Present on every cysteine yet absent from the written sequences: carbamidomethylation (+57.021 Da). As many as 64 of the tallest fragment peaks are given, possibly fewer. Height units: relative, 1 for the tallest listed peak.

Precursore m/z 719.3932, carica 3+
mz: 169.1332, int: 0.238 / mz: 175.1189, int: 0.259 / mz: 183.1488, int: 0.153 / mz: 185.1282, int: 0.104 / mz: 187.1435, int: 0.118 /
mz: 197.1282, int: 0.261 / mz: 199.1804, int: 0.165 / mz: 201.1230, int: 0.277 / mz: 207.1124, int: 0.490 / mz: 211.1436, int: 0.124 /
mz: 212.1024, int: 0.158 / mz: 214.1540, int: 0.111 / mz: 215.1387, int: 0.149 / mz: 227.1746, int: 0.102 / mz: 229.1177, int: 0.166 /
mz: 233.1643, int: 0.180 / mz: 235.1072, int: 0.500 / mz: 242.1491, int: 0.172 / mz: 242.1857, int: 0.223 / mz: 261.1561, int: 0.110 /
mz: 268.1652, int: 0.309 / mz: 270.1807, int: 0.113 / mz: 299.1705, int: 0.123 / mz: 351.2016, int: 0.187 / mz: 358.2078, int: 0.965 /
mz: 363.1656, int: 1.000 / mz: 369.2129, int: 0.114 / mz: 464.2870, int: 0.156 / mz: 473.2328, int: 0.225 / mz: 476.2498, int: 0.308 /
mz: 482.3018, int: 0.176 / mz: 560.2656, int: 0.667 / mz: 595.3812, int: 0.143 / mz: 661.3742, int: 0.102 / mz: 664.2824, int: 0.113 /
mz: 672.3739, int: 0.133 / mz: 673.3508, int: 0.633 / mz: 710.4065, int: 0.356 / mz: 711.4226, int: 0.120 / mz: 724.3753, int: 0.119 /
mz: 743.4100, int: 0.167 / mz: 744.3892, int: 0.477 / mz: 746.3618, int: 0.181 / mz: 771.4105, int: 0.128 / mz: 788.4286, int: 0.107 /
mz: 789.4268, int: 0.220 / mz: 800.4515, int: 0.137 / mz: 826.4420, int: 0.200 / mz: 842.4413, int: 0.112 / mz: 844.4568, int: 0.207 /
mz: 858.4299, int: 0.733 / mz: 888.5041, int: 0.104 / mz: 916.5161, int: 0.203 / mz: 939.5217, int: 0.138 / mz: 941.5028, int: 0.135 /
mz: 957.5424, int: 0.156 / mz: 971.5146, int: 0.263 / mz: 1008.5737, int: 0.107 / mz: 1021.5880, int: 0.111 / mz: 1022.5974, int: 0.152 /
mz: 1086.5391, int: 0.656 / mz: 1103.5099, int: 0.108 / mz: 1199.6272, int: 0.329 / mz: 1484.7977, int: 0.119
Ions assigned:
y2: 261.1561
y3: 358.2078
y4: 473.2328
y5: 560.2656
y6: 673.3508
y7: 744.3892
y8: 858.4299
y9: 971.5146
y10: 1086.5391
y11: 1199.6272
y14: 1484.7977
b2: 235.1072
b3: 363.1656
b4: 476.2498
b6: 672.3739
b7: 743.4100
b8: 844.4568
b9: 957.5424
y17-18^2+: 888.5041
b8-18: 826.4420
b9-18: 939.5217
a2: 207.1124
int(PV-28): 169.1332
int(LP-28): 183.1488
int(AI): 185.1282
int(TL-28): 187.1435
int(PV): 197.1282
int(LI-28): 199.1804
int(IS): 201.1230
int(LP): 211.1436
int(PN): 212.1024
int(QL-28): 214.1540
int(TL): 215.1387
int(LI): 227.1746
int(ID): 229.1177
int(QL): 242.1491
int(PVA): 268.1652
int(INA): 299.1705
int(PVAT): 369.2129
int(PVATLI): 595.3812
Likeliest peptide: AYQLPVATLIDINAISDPNK (prob. 0.99)
Mods: none
Share of listed intensity explained: 75%
Bond coverage: 16 of 19

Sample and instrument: Conditions of this sample: organism: Synechococcus; treatment: uninfected. The digest was prepared with trypsin. Spectra were acquired by HCD fragmentation; the instrument was Q Exactive.